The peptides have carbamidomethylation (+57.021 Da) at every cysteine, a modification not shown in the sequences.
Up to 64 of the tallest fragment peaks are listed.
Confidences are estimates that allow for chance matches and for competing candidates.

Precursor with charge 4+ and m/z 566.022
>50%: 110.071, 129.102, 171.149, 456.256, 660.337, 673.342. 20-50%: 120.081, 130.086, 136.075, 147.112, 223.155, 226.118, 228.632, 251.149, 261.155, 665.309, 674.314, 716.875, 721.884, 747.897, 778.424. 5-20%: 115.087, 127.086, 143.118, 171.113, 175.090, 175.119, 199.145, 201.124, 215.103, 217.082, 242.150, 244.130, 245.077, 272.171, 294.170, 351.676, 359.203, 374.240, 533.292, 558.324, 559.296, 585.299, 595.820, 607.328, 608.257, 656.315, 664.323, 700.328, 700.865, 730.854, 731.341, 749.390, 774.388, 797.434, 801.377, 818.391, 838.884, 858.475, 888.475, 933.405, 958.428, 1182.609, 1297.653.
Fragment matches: 175.12 y1 +R, 272.17 y2 +P, 359.20 y3 +S, 456.26 y4 +P, 228.63 y4^2, 585.30 y5 +E, 700.33 y6 +D, 801.38 y7 +T, 244.13 b2 +DK, 674.31 b12^2, 730.85 b13^2 +L, 838.88 b15^2 +TD, 226.12 b2-18, 665.31 b12-18^2, 120.08 immonium F
Putative peptide: DKDDLGPDRFSTLTDEPSPR (highly likely, 90%)
Modifications: none
Molecular formula: C95H149N27O37
Backbone bonds with an ion: 9 of 19
Protein: GTPase-activating protein and VPS9 domain-containing protein 1 (Gapvd1, Q6PAR5)
Protein positions: 1000-1019
Species: Mus musculus
Precursor neutral mass: 2260.059 Da
Residues whose order the peaks leave open: D1-K2, D3-T12

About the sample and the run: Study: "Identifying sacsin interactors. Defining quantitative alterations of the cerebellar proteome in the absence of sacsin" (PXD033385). Species listed for the study: Homo sapiens and Mus musculus. Protease for the digest: trypsin. Peptides were fragmented with HCD.